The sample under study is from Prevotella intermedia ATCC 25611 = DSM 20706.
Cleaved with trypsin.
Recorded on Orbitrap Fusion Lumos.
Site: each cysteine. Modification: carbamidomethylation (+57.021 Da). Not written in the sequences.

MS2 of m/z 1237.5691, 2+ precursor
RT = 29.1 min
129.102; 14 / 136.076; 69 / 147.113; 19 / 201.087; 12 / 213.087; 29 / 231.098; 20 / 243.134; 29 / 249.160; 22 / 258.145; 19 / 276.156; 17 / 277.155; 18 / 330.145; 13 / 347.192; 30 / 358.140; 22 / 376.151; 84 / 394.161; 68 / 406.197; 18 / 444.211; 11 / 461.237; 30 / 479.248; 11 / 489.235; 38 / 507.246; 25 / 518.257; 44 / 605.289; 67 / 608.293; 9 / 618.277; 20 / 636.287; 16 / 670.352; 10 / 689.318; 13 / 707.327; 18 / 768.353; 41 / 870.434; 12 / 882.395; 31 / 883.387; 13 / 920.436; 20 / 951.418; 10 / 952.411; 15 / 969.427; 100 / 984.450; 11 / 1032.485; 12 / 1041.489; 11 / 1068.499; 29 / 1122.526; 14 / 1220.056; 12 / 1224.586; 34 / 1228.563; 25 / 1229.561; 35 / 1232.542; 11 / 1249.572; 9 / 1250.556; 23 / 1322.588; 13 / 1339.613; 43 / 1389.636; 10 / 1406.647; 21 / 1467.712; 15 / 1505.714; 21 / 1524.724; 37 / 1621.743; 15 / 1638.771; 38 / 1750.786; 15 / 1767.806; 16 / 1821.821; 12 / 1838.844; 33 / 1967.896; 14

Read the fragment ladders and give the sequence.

A neutral mass of 2473.124 Da follows from the precursor at m/z 1237.5691 with charge 2+.

Take water plus a proton (19.018) as the start and read the y series from the C-terminus:
y1 147.113: +128.095 = K
y2 276.156: +129.043 = E
y3 347.192: +71.036 = A
y4 461.237: +114.045 = N
y5 518.257: +57.020 = G
y6 605.289: +87.032 = S
y7 768.353: +163.064 = Y
y8 882.395: +114.042 = N
y9 969.427: +87.032 = S
y10 1068.499: +99.072 = V
y? 1224.586: +156.087 = tentatively R, or G + V, order unknown
y? 1339.613: +115.027 = D
y? 1467.712: +128.099 = K
y? 1524.724: +57.012 = G
y? 1638.771: +114.047 = N
y? 1767.806: +129.035 = E
y? 1838.844: +71.038 = A
y? 1967.896: +129.052 = E
Subtracting the last y ion from MH+: 506.23 = residues left unassigned

For the b series, read from the N-terminus and start from a proton (1.007):
b2 231.098: +230.091 = tentatively E + T, or M + V, order unknown
b3 394.161: +163.063 = Y
b4 507.246: +113.085 = L/I
b5 636.287: +129.041 = E
b6 707.327: +71.040 = A
b? 1250.556: +543.229 = residues left unassigned
b? 1406.647: +156.091 = tentatively R, or G + V, order unknown
b? 1505.714: +99.067 = V

The steps fix (230.091 Da)YLEAENGKD(156.091 Da)VSNYSGNAEK, where a mass stands for residues that they leave open. I and L are not distinguished.

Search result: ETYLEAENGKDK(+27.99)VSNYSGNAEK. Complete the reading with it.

Gap 230.091 -> ET (230.090)
Gap 156.091 -> K(+27.99) (156.090)
Whole peptide: calculated 2473.124 Da, measured 2473.124.

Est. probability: 90%
Annotated peaks:
969.427	y9
376.151	b3-H2O
136.076	Imm-Y
394.161	b3
605.289	y6
518.257	y5
1339.613	y12
768.353	y7
1638.771	y15
489.235	b4-H2O
1524.724	y14
1224.586	y11
1838.844	y17
882.395	y8
347.192	y3
461.237	y4
243.134	int(LE)
213.087	b2-H2O
1068.499	y10
1228.563	precursor-H2O 2+
507.246	b4
1250.556	b11
249.160	int(YL-CO)
1406.647	b12
1505.714	b13
231.098	b2
618.277	b5-H2O
147.113	y1
258.145	y2-H2O
277.155	int(YL)
406.197	int(YLE)
707.327	b6
276.156	y2
636.287	b5
1767.806	y16
1621.743	y15-NH3
1750.786	y16-NH3
1467.712	y13
1967.896	y18
129.102	y1-H2O
1122.526	y20 2+
689.318	b6-H2O
1322.588	y12-NH3
201.087	int(EA)
1032.485	y19-NH3 2+
1821.821	y17-NH3
1232.542	b11-H2O
479.248	a4
984.450	y18 2+
444.211	y4-NH3
951.418	y9-H2O
608.293	a5